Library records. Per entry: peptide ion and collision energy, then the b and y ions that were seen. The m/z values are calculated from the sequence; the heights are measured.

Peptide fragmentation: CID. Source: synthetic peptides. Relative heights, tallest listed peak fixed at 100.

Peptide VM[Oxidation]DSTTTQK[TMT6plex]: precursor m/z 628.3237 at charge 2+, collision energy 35
ion 247.111: 6 [b2]
ion 362.138: 13 [b3]
ion 376.276: 51 [y1]
ion 447.758: 4 [y6++]
ion 449.170: 14 [b4]
ion 504.334: 27 [y2]
ion 505.272: 17 [y7++]
ion 550.218: 62 [b5]
ion 578.789: 23 [y8++]
ion 605.382: 100 [y3]
ion 651.265: 7 [b6]
ion 706.430: 30 [y4]
ion 752.313: 3 [b7]
ion 807.477: 18 [y5]
ion 880.372: 17 [b8]
ion 894.509: 14 [y6]
ion 1009.536: 42 [y7]

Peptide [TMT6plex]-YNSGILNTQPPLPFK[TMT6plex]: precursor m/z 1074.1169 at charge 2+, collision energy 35
ion 376.276: 5 [y1]
ion 393.234: 2 [b1]
ion 507.276: 2 [b2]
ion 594.308: 2 [b3]
ion 620.397: 30 [y3]
ion 651.330: 7 [b4]
ion 733.481: 3 [y4]
ion 764.414: 13 [b5]
ion 830.534: 7 [y5]
ion 877.498: 12 [b6]
ion 927.586: 100 [y6]
ion 991.541: 12 [b7]
ion 1055.645: 3 [y7]
ion 1092.589: 8 [b8]
ion 1156.693: 6 [y8]
ion 1220.647: 66 [b9]
ion 1270.736: 7 [y9]
ion 1317.700: 2 [b10]
ion 1383.820: 8 [y10]
ion 1527.837: 14 [b12]
ion 1553.925: 2 [y12]
ion 1640.957: 2 [y13]
ion 1755.000: 2 [y14]
ion 1771.958: 2 [b14]

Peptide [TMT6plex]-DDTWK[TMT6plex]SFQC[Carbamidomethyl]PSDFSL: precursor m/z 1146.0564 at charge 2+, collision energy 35
ion 345.197: 2 [b1]
ion 460.224: 9 [b2]
ion 561.272: 2 [b3]
ion 665.314: 5 [y6]
ion 669.858: 2 [b7++]
ion 733.888: 7 [b8++]
ion 747.351: 2 [b4]
ion 813.903: 9 [b9++]
ion 825.345: 3 [y7]
ion 862.429: 1 [b10++]
ion 905.945: 5 [b11++]
ion 963.459: 100 [b12++]
ion 1036.993: 19 [b13++]
ion 1080.509: 8 [b14++]
ion 1100.472: 1 [y9]
ion 1104.609: 9 [b5]
ion 1191.641: 2 [b6]
ion 1338.709: 4 [b7]
ion 1466.768: 13 [b8]
ion 1544.762: 2 [y11]
ion 1626.799: 4 [b9]
ion 1831.889: 4 [y13]
ion 1946.916: 1 [y14]

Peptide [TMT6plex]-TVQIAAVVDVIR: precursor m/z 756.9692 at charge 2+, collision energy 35
ion 288.203: 4 [y2]
ion 331.218: 31 [b1]
ion 386.240: 6 [y7++]
ion 387.271: 66 [y3]
ion 430.286: 25 [b2]
ion 502.298: 9 [y4]
ion 542.330: 4 [y10++]
ion 558.345: 60 [b3]
ion 591.864: 4 [y11++]
ion 601.367: 15 [y5]
ion 671.429: 46 [b4]
ion 700.435: 19 [y6]
ion 742.466: 53 [b5]
ion 771.472: 23 [y7]
ion 813.503: 56 [b6]
ion 842.509: 67 [y8]
ion 912.572: 37 [b7]
ion 955.594: 43 [y9]
ion 1011.640: 27 [b8]
ion 1083.652: 55 [y10]
ion 1126.667: 100 [b9]
ion 1182.720: 44 [y11]
ion 1225.735: 19 [b10]
ion 1338.819: 22 [b11]

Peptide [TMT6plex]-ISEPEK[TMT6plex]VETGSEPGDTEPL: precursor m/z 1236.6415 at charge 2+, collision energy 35
ion 430.286: 2 [b2]
ion 559.329: 10 [b3]
ion 728.346: 16 [y7]
ion 736.424: 4 [b9++]
ion 764.935: 2 [b10++]
ion 785.424: 4 [b5]
ion 808.451: 3 [b11++]
ion 857.389: 2 [y8]
ion 872.972: 32 [b12++]
ion 908.954: 3 [y15++]
ion 921.498: 6 [b13++]
ion 950.009: 6 [b14++]
ion 957.481: 2 [y16++]
ion 1007.523: 62 [b15++]
ion 1058.047: 11 [b16++]
ion 1102.490: 2 [y11]
ion 1122.568: 100 [b17++]
ion 1142.682: 8 [b6]
ion 1171.094: 8 [b18++]
ion 1241.751: 4 [b7]
ion 1370.793: 10 [b8]
ion 1471.841: 5 [b9]
ion 1528.862: 2 [b10]
ion 1615.894: 5 [b11]
ion 1687.859: 3 [y14]
ion 1744.937: 30 [b12]
ion 1913.954: 4 [y16]

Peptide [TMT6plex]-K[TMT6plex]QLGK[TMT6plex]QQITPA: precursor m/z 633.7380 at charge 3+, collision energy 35
ion 187.108: 6 [y2]
ion 288.155: 6 [y3]
ion 358.247: 6 [b2++]
ion 401.239: 3 [y4]
ion 414.789: 3 [b3++]
ion 529.298: 26 [y5]
ion 621.929: 6 [b5++]
ion 685.958: 9 [b6++]
ion 749.987: 18 [b7++]
ion 806.529: 56 [b8++]
ion 857.053: 100 [b9++]

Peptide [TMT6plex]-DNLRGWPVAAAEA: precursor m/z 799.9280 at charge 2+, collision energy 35
ion 345.197: 6 [b1]
ion 486.267: 3 [b6++]
ion 534.793: 6 [b7++]
ion 570.812: 9 [y11++]
ion 572.324: 3 [b3]
ion 584.327: 15 [b8++]
ion 619.846: 30 [b9++]
ion 628.330: 12 [y7]
ion 655.364: 33 [b10++]
ion 690.883: 42 [b11++]
ion 728.425: 12 [b4]
ion 755.404: 100 [b12++]
ion 785.447: 6 [b5]
ion 971.526: 15 [b6]
ion 1068.579: 3 [b7]
ion 1167.647: 6 [b8]
ion 1238.684: 6 [b9]
ion 1254.659: 6 [y12]

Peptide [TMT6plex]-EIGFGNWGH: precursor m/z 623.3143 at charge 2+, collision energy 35
ion 213.098: 18 [y2]
ion 359.213: 10 [b1]
ion 399.178: 13 [y3]
ion 444.212: 4 [y8++]
ion 472.297: 14 [b2]
ion 513.220: 4 [y4]
ion 529.318: 9 [b3]
ion 570.242: 16 [y5]
ion 676.387: 15 [b4]
ion 717.310: 4 [y6]
ion 733.408: 10 [b5]
ion 774.332: 11 [y7]
ion 847.451: 51 [b6]
ion 887.416: 9 [y8]
ion 1033.530: 44 [b7]
ion 1090.552: 100 [b8]

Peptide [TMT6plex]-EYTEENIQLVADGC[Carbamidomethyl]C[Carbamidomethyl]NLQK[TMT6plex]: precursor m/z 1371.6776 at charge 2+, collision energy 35
ion 504.334: 4 [y2]
ion 522.276: 4 [b2]
ion 617.418: 3 [y3]
ion 623.324: 3 [b3]
ion 731.461: 3 [y4]
ion 752.366: 9 [b4]
ion 874.455: 1 [y13++]
ion 881.409: 11 [b5]
ion 891.492: 5 [y5]
ion 995.452: 22 [b6]
ion 995.998: 9 [y15++]
ion 1051.523: 2 [y6]
ion 1108.536: 100 [b7]
ion 1223.571: 18 [y8]
ion 1236.595: 27 [b8]
ion 1294.608: 49 [y9]
ion 1349.679: 18 [b9]
ion 1393.677: 17 [y10]
ion 1448.747: 33 [b10]
ion 1506.761: 15 [y11]
ion 1519.784: 8 [b11]
ion 1634.819: 42 [y12]
ion 1747.903: 4 [y13]
ion 1861.946: 6 [y14]
ion 1990.989: 2 [y15]

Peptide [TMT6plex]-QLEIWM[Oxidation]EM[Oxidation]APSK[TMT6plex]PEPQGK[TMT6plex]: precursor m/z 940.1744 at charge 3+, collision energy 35
ion 600.355: 29 [b3]
ion 658.409: 57 [y4]
ion 713.440: 100 [b4]
ion 748.945: 14 [y10++]
ion 822.463: 14 [y11++]
ion 884.504: 86 [y6]
ion 886.984: 57 [y12++]
ion 899.519: 29 [b5]
ion 968.010: 29 [b12++]
ion 1053.542: 14 [y14++]
ion 1081.057: 29 [b14++]
ion 1110.084: 14 [y15++]
ion 1231.147: 29 [y17++]
ion 1393.669: 14 [b9]
ion 1425.847: 14 [y9]

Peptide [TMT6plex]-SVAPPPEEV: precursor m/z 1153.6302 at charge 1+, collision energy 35
ion 416.271: 6 [b2]
ion 473.224: 5 [y4]
ion 487.308: 18 [b3]
ion 570.277: 24 [y5]
ion 584.361: 4 [b4]
ion 667.330: 100 [y6]
ion 738.367: 9 [y7]
ion 907.509: 8 [b7]
ion 1036.551: 16 [b8]

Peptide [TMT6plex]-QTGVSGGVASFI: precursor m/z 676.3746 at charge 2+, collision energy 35
ion 279.170: 33 [y2]
ion 358.229: 8 [b1]
ion 366.202: 25 [y3]
ion 437.239: 42 [y4]
ion 459.276: 8 [b2]
ion 536.308: 8 [y5]
ion 593.329: 17 [y6]
ion 615.366: 100 [b4]
ion 650.351: 25 [y7]
ion 702.398: 25 [b5]
ion 737.383: 58 [y8]
ion 816.441: 8 [b7]
ion 893.473: 8 [y10]
ion 915.510: 83 [b8]
ion 986.547: 83 [b9]
ion 994.520: 8 [y11]
ion 1073.579: 67 [b10]

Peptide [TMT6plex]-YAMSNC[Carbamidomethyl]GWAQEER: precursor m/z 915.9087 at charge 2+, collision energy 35
ion 304.162: 30 [y2]
ion 393.234: 62 [b1]
ion 433.204: 4 [y3]
ion 464.271: 64 [b2]
ion 518.219: 2 [y8++]
ion 561.263: 17 [y4]
ion 595.311: 68 [b3]
ion 618.757: 5 [y10++]
ion 632.300: 32 [y5]
ion 682.343: 31 [b4]
ion 719.796: 4 [y12++]
ion 796.386: 43 [b5]
ion 818.379: 16 [y6]
ion 875.401: 30 [y7]
ion 956.417: 33 [b6]
ion 1013.438: 45 [b7]
ion 1035.431: 34 [y8]
ion 1149.474: 35 [y9]
ion 1199.517: 58 [b8]
ion 1236.506: 96 [y10]
ion 1270.555: 54 [b9]
ion 1367.547: 66 [y11]
ion 1398.613: 27 [b10]
ion 1438.584: 100 [y12]
ion 1527.656: 70 [b11]
ion 1656.698: 52 [b12]